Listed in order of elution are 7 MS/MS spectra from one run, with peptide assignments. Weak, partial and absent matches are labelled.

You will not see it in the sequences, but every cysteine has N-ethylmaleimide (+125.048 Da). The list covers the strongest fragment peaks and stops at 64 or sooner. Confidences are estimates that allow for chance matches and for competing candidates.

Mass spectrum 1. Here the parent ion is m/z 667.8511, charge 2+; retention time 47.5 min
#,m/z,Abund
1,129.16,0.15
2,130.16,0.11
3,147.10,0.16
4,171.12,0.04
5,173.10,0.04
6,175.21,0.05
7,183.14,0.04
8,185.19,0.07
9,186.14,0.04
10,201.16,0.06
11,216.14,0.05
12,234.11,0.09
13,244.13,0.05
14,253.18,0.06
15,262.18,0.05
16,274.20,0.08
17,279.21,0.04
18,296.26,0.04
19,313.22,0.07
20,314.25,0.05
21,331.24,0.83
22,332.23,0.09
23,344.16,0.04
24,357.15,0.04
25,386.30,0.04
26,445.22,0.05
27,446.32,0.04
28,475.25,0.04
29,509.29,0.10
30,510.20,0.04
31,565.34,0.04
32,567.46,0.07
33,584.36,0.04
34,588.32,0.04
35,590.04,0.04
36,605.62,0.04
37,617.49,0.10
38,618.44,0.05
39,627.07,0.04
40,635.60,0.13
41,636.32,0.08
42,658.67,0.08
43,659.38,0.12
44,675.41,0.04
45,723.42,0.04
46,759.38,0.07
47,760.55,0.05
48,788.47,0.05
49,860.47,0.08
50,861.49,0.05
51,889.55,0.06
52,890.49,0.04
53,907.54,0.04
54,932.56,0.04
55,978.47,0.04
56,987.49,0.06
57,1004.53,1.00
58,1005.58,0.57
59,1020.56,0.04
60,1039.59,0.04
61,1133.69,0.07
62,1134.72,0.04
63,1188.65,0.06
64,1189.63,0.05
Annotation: 129.16 (y1-H2O); 147.10 (y1); 216.14 (y2-H2O); 234.11 (y2); 274.20 (y5++); 279.21 (b2-NH3); 296.26 (b2); 313.22 (y3-H2O); 331.24 (y3); 588.32 (b4); 658.67 (prec-H2O++); 675.41 (b5); 788.47 (b6); 889.55 (b7); 890.49 (b7 isotope); 987.49 (b8-NH3); 1004.53 (b8); 1005.58 (b8 isotope); 1039.59 (y9); 1188.65 (b10); 1189.63 (b10 isotope)
Sequences that fit:
1. [+26.0157]-IRYESLTDPSK (0.55)
Precursor neutral mass: 1333.688 Da

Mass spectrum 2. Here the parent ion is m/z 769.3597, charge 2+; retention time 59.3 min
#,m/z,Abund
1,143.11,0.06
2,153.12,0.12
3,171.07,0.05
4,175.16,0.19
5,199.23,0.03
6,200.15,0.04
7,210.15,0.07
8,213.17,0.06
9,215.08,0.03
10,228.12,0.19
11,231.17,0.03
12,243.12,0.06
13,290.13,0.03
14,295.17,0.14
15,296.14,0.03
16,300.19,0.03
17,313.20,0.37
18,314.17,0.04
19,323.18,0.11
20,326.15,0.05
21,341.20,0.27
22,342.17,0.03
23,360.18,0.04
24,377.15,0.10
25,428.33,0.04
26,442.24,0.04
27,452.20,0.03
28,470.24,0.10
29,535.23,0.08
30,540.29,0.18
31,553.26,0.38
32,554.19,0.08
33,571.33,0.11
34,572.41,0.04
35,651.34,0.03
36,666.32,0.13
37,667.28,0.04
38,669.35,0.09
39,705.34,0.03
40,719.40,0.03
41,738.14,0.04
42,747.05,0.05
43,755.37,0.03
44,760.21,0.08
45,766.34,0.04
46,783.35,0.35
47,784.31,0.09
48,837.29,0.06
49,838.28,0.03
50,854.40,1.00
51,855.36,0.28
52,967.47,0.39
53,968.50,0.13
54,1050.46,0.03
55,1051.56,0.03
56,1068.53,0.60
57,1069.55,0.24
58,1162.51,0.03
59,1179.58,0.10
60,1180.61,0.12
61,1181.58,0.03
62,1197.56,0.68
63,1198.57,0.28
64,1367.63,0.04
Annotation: 143.11 (a2); 153.12 (b2-H2O); 171.07 (b2); 175.16 (y1); 200.15 (a3); 210.15 (b3-H2O); 228.12 (b3); 290.13 (y2); 313.20 (a4); 323.18 (b4-H2O); 341.20 (b4); 360.18 (y3-NH3); 377.15 (y3); 442.24 (a5); 452.20 (b5-H2O); 470.24 (b5); 535.23 (y9++); 540.29 (y4); 553.26 (b6-H2O); 554.19 (b6-H2O isotope); 571.33 (b6); 572.41 (b6 isotope); 651.34 (y5-H2O); 666.32 (b7-H2O); 667.28 (b7-H2O isotope); 669.35 (y5); 755.37 (b8); 760.21 (prec-H2O++); 766.34 (y6-NH3); 783.35 (y6); 784.31 (y6 isotope); 837.29 (y7-NH3); 838.28 (y7-NH3 isotope); 854.40 (y7); 855.36 (y7 isotope); 967.47 (y8); 968.50 (y8 isotope); 1050.46 (y9-H2O); 1051.56 (y9-NH3); 1068.53 (y9); 1069.55 (y9 isotope); 1179.58 (y10-H2O); 1180.61 (y10-NH3); 1181.58 (y10-NH3 isotope); 1197.56 (y10); 1198.57 (y10 isotope); 1367.63 (y12)
Sequences that fit:
1. [+42.0106]-AGGIETIANEYSDR (0.60)
Precursor neutral mass: 1536.705 Da

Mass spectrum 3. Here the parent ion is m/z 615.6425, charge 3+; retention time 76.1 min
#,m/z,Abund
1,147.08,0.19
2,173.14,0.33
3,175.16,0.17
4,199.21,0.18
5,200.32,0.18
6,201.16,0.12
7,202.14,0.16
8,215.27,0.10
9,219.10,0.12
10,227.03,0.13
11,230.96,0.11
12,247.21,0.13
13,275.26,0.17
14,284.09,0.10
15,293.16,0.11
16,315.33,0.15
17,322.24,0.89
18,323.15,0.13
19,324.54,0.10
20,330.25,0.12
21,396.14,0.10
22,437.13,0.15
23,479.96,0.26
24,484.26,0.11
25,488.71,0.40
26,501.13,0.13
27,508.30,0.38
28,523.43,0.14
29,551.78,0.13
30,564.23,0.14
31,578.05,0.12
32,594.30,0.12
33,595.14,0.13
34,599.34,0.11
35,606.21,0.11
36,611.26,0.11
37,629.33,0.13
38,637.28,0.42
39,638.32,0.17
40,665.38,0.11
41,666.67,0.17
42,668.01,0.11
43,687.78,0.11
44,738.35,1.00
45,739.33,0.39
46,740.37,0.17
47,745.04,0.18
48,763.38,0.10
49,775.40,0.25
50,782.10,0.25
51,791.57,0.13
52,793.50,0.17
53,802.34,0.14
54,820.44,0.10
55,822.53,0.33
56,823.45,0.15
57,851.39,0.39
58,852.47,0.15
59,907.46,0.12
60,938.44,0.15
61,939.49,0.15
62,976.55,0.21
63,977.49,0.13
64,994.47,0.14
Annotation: 147.08 (b2++); 175.16 (y1); 219.10 (y3++); 293.16 (b2); 322.24 (y2); 437.13 (y3); 488.71 (b9-H2O++); 508.30 (y4); 564.23 (y15+++ or b5); 637.28 (y5); 638.32 (y5 isotope); 665.38 (b6); 738.35 (y6); 739.33 (y6 isotope); 775.40 (b7-H2O); 793.50 (b7); 851.39 (y7); 852.47 (y7 isotope); 907.46 (b8); 938.44 (y8); 976.55 (b9-H2O); 977.49 (b9-H2O isotope); 994.47 (b9)
Sequences that fit:
1. [+42.0106]-LHLGTTQNSLTEADFR (0.80)
Precursor neutral mass: 1843.906 Da

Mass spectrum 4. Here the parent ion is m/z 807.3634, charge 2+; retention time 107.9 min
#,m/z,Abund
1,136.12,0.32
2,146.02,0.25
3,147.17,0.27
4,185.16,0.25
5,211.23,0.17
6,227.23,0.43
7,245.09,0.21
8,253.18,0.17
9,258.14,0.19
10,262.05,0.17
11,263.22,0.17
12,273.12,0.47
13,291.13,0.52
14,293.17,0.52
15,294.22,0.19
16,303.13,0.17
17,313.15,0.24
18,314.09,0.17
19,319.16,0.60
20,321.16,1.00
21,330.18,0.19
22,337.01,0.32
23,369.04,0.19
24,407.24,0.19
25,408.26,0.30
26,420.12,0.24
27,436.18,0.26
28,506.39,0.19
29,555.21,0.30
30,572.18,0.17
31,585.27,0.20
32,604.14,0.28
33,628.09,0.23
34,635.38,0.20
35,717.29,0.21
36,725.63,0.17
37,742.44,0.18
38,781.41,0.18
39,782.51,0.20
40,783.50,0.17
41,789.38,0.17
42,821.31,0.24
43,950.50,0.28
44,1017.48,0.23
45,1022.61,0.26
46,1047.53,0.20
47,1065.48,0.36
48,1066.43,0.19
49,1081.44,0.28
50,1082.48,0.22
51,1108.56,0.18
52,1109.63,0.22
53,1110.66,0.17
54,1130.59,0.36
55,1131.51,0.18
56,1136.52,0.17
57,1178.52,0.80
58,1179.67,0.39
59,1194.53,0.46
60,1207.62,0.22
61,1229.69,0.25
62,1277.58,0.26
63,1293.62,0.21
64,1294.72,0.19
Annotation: 245.09 (y2-NH3); 262.05 (y2); 319.16 (b2-H2O); 337.01 (b2); 408.26 (a3); 436.18 (b3); 506.39 (y4); 635.38 (y5); 821.31 (y7); 950.50 (y8); 1065.48 (y9); 1066.43 (y9 isotope); 1108.56 (b9); 1178.52 (y10); 1179.67 (y10 isotope); 1277.58 (y11)
Sequences that fit:
1. [+42.0106]-M[+15.9949]FVLDEADEMLSR (0.80)
Precursor neutral mass: 1612.712 Da

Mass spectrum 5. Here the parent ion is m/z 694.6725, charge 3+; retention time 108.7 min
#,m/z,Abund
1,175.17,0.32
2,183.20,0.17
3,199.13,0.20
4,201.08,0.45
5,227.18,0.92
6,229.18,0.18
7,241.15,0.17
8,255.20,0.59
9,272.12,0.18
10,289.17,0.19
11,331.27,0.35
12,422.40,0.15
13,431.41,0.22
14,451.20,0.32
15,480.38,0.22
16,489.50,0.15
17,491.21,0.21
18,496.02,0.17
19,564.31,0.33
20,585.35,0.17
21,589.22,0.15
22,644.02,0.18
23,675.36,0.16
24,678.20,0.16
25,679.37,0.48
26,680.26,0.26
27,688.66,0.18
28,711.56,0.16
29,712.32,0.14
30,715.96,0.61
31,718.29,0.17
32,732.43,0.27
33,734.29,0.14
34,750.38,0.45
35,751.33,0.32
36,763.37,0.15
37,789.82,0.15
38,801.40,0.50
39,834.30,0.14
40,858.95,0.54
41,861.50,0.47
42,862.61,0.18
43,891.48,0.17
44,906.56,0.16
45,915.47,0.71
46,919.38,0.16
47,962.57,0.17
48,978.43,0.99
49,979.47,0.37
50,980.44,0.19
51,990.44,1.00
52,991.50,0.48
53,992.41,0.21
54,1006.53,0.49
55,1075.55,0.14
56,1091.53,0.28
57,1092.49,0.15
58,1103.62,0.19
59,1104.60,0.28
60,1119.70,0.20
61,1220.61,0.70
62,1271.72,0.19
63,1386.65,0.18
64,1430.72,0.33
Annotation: 175.17 (y1); 183.20 (b2-H2O); 201.08 (b2); 431.41 (b7++); 451.20 (y3); 496.02 (b8++); 564.31 (y4); 585.35 (b5); 675.36 (y10++); 679.37 (y5); 680.26 (y5 isotope); 688.66 (prec-H2O+++); 732.43 (b6); 750.38 (y6); 861.50 (b7); 862.61 (b7 isotope); 978.43 (y7); 979.47 (y7 isotope); 990.44 (b8); 1091.53 (y8); 1092.49 (y8 isotope); 1103.62 (b9); 1220.61 (y9)
Sequences that fit:
1. VTRVEFEELCADLFER picked at isotope +1 (0.99)
Precursor neutral mass: 2080.996 Da (M+1 peak)

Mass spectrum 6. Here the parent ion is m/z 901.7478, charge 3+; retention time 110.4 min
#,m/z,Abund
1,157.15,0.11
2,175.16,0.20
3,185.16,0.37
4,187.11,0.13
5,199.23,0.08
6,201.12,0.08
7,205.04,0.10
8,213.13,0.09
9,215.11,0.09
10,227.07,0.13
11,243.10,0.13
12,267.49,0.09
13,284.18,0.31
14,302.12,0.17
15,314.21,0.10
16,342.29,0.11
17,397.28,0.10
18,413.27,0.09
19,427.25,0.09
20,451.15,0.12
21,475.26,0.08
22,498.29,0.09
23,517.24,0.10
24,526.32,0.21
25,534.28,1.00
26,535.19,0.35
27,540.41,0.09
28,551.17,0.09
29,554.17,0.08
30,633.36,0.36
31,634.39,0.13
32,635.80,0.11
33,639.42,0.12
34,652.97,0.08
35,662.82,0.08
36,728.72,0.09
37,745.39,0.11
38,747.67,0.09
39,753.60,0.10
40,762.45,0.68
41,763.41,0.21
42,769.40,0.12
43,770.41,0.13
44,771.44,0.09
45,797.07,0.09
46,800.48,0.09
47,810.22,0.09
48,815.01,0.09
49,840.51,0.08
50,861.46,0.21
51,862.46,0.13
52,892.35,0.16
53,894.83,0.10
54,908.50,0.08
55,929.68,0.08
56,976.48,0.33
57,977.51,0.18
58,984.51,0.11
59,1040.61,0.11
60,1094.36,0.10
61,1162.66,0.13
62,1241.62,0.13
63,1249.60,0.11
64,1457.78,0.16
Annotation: 157.15 (a2 or y1-H2O); 175.16 (y1); 185.16 (b2); 284.18 (b3); 397.28 (b4); 498.29 (a5); 517.24 (y4-NH3); 526.32 (b5); 534.28 (y4); 535.19 (y4 isotope); 633.36 (y5); 634.39 (y5 isotope); 639.42 (b6); 745.39 (y6-NH3); 747.67 (y13++); 762.45 (y6); 763.41 (y6 isotope); 861.46 (y7); 862.46 (y7 isotope); 976.48 (y8); 977.51 (y8 isotope); 1162.66 (y10); 1249.60 (y11)
Sequences that fit:
1. ALVLELCCNDESGEDVEVPYVR picked at isotope +1 (0.95)
Precursor neutral mass: 2702.222 Da (M+1 peak)

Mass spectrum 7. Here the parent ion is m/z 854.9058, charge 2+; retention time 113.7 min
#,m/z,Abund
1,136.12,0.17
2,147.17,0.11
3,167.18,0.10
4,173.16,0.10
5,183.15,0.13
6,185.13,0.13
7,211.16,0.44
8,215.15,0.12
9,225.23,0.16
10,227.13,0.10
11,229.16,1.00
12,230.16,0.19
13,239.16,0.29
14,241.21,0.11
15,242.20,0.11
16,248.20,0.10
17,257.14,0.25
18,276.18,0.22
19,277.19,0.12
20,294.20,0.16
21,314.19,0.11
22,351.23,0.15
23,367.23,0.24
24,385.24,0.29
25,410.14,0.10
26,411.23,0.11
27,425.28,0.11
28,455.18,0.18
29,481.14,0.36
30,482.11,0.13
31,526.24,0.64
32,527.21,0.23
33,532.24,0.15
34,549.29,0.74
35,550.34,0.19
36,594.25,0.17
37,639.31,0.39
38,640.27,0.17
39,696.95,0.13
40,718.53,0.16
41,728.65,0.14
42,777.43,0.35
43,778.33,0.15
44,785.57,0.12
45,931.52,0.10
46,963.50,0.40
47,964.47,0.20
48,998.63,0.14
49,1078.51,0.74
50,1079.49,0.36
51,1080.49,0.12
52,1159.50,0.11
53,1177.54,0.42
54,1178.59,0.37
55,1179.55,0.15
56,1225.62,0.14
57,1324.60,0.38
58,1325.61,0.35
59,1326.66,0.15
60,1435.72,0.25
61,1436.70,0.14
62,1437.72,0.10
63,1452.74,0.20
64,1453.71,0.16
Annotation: 147.17 (y1); 229.16 (a2); 239.16 (b2-H2O); 257.14 (b2); 276.18 (y2-H2O); 294.20 (y2); 351.23 (y3); 367.23 (b3-H2O); 385.24 (b3); 532.24 (b4); 549.29 (y5); 550.34 (y5 isotope); 777.43 (y6); 778.33 (y6 isotope); 963.50 (y7); 964.47 (y7 isotope); 1078.51 (y8); 1079.49 (y8 isotope); 1177.54 (y9); 1178.59 (y9 isotope); 1324.60 (y10); 1325.61 (y10 isotope); 1435.72 (y11-NH3); 1436.70 (y11-NH3 isotope); 1452.74 (y11); 1453.71 (y11 isotope)
Sequences that fit:
1. [+42.0106]-TIQFVDWCPTGFK (0.70)
Precursor neutral mass: 1707.797 Da

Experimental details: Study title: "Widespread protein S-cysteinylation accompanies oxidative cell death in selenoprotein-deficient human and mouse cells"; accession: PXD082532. The study's record names Homo sapiens and Mus musculus. Experimental condition: extract: in-gel tryptic digest. The proteins underwent trypsin digestion. The fragmentation method was HCD, and the measurements were made on Orbitrap Fusion Lumos. Expect fragment mass errors of up to 0.5 m/z.